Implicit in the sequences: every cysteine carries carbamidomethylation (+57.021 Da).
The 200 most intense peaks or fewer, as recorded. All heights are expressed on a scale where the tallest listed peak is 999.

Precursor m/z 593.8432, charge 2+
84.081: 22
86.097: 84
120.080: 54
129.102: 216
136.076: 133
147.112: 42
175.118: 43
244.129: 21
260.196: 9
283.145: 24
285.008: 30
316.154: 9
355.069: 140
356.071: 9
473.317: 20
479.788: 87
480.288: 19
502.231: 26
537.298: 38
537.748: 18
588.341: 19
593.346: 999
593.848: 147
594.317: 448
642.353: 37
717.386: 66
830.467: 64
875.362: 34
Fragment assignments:
  147.112 y1
  260.196 y2
  473.317 y4
  588.341 y5
  717.386 y6
  830.467 y7
  479.788 y8²⁺
  537.298 y9²⁺
  129.102 y1-H2O
  84.081 immonium K-NH3
  86.097 immonium L/I
  480.288 y8²⁺ isotope
Call: IDKLEDGRLK
Chance of being right: 99%
Modified residues: none
Chemical formula: C51H91N15O17
Mass error: +0.1 ppm
Bond coverage: 8 of 9
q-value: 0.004
Organism: Pseudomonas putida
Order taken from the database: G7-R8

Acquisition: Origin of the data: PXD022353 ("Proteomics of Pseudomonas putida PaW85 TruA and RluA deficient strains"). Source organism: Pseudomonas putida KT2440. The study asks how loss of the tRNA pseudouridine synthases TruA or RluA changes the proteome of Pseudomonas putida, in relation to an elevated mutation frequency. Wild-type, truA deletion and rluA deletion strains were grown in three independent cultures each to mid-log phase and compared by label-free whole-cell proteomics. Sample details: strain: PaW85 (KT2440 isogenic); material: whole cells; genotype: truA deletion; medium: M9 glucose + casamino acids; time: mid-log phase. Proteolysis: trypsin. The instrument used was LTQ Orbitrap XL.